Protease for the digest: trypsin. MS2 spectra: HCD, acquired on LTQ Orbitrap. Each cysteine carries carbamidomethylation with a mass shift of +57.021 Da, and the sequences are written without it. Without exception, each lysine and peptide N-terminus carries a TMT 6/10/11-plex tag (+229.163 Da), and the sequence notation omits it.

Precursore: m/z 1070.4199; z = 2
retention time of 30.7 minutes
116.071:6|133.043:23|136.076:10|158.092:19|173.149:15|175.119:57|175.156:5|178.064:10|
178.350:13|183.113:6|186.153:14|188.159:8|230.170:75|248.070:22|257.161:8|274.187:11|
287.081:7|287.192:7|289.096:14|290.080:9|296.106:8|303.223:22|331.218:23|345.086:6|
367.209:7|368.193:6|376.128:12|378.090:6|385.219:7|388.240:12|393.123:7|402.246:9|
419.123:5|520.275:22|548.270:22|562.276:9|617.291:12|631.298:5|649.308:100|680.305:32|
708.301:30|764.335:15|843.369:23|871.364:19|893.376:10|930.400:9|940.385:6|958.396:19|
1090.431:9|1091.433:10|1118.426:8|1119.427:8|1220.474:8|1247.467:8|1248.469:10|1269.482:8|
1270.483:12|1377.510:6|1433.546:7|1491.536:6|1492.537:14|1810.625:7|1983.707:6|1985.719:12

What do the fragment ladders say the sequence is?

The precursor at m/z 1070.4199, charge 2+, has a neutral mass of 2138.825 Da.

From the C-terminus, the y series, with water plus one proton (19.018) as its origin:
y1 175.119: +156.101 = R
y2 274.187: +99.068 = V
y3 402.246: +128.059 = Q
y4 562.276: +160.030 = C(+57.02)
y5 649.308: +87.032 = S
y6 764.335: +115.027 = D
y7 893.376: +129.041 = E
y? 1269.482: +376.106 = an unresolved gap
Delta (MH+ - last y): 870.35 = an unresolved gap

The b ions, taken from the N-terminus, build up from a proton (1.007):
b1 331.218: +330.211 = T with the terminal +229.16
b2 388.240: +57.022 = G
b3 548.270: +160.030 = C(+57.02)
b4 708.301: +160.031 = C(+57.02)
b5 871.364: +163.063 = Y
b6 958.396: +87.032 = S
b7 1118.426: +160.030 = C(+57.02)
b8 1247.467: +129.041 = E
b10 1491.536: +244.069 = a gap, perhaps D + E, or M(+15.99) + P

It matches TGCCYSCEEDSCQVR, which is 2138.833 Da by calculation.

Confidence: 0.99
Assigned peaks: 133.043 is Imm-C(cam); 136.076 is Imm-Y; 158.092 is y1-NH3; 175.119 is y1; 230.170 is tag ion; 248.070 is internal SC; 257.161 is y2-NH3; 274.187 is y2; 289.096 is internal CQ; 290.080 is internal CE; 303.223 is a1; 331.218 is b1; 376.128 is internal SCQ; 378.090 is internal GCC; 385.219 is y3-NH3; 388.240 is b2; 402.246 is y3; 419.123 is internal CEE; 520.275 is a3; 548.270 is b3; 562.276 is y4; 631.298 is y5-H2O; 649.308 is y5; 680.305 is a4; 708.301 is b4; 764.335 is y6; 843.369 is a5; 871.364 is b5; 893.376 is y7; 930.400 is a6; 940.385 is b6-H2O; 958.396 is b6; 1090.431 is a7; 1091.433 is a7 isotope; 1118.426 is b7; 1119.427 is b7 isotope; 1247.467 is b8; 1248.469 is b8 isotope; 1269.482 is y10; 1270.483 is y10 isotope; 1491.536 is b10